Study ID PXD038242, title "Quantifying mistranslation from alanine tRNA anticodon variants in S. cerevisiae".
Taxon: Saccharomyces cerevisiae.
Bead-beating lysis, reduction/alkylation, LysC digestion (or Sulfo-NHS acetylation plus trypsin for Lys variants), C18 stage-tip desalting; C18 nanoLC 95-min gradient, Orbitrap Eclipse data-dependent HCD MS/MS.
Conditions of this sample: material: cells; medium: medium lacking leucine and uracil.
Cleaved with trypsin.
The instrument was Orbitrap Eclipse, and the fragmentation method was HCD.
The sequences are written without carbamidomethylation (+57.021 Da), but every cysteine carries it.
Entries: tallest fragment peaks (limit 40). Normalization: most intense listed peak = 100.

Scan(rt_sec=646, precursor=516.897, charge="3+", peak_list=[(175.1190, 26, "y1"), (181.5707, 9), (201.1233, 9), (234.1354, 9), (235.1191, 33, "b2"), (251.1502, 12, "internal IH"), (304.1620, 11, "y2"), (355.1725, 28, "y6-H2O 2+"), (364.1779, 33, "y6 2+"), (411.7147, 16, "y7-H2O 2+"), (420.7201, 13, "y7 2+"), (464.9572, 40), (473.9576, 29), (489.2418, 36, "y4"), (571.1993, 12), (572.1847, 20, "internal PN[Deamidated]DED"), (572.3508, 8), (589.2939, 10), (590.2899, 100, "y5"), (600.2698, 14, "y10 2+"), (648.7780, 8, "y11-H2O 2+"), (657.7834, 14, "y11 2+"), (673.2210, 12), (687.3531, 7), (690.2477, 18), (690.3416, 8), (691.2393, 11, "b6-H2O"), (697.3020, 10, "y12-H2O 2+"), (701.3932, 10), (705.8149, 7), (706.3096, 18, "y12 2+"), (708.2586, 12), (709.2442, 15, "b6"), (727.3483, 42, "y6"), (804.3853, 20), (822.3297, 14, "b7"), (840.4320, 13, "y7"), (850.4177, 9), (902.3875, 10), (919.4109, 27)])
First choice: HPN[Deamidated]DEDIHTANER, probability 0.98
Chemical formula: C62H93N21O26
Backbone bonds with an ion: 9 of 12
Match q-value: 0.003
From protein: Argininosuccinate lyase (ARG4, P04076)
Species: Saccharomyces cerevisiae